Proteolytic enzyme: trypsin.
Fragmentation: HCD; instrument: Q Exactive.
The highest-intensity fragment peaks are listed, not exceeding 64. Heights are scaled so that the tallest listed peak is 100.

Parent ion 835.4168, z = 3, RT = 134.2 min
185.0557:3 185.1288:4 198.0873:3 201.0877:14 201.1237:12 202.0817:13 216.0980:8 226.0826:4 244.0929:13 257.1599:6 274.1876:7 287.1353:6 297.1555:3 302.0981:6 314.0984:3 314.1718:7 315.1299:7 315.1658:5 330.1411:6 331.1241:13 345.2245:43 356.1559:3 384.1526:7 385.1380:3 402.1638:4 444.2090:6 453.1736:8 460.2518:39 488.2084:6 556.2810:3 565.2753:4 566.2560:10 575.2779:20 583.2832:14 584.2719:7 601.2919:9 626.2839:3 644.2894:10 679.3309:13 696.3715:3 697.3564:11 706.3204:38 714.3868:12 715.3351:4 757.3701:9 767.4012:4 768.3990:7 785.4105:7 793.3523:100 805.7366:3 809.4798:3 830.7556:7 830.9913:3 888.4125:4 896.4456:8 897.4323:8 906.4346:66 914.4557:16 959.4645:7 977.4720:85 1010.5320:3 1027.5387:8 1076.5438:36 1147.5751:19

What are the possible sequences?
ASGANSILAELSNEAVALSMDDAVR - 0.99

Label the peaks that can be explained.
  185.1288 LA internal
  198.0873 b3-H2O
  201.0877 AE internal
  201.1237 SI internal
  202.0817 NS internal
  216.0980 b3
  226.0826 NE-H2O internal
  244.0929 NE internal
  257.1599 y2-NH3
  274.1876 y2
  287.1353 b4
  297.1555 NSI-H2O internal
  302.0981 DDA internal
  314.1718 LAE internal
  315.1299 NEA internal
  315.1658 NSI internal
  330.1411 SGAN internal
  331.1241 SNE internal
  345.2245 y3
  384.1526 b5-NH3
  402.1638 SNEA internal
  444.2090 ELSN internal
  460.2518 y4
  488.2084 b6
  575.2779 y5
  583.2832 b7-H2O
  584.2719 b7-NH3
  601.2919 b7
  696.3715 b8-H2O
  697.3564 b8-NH3
  706.3204 y6
  714.3868 b8
  767.4012 b9-H2O
  768.3990 b9-NH3
  785.4105 b9
  793.3523 y7
  888.4125 y8-H2O
  896.4456 b10-H2O
  897.4323 b10-NH3
  906.4346 y8
  914.4557 b10
  959.4645 y9-H2O
  977.4720 y9
  1027.5387 b11
  1076.5438 y10
  1147.5751 y11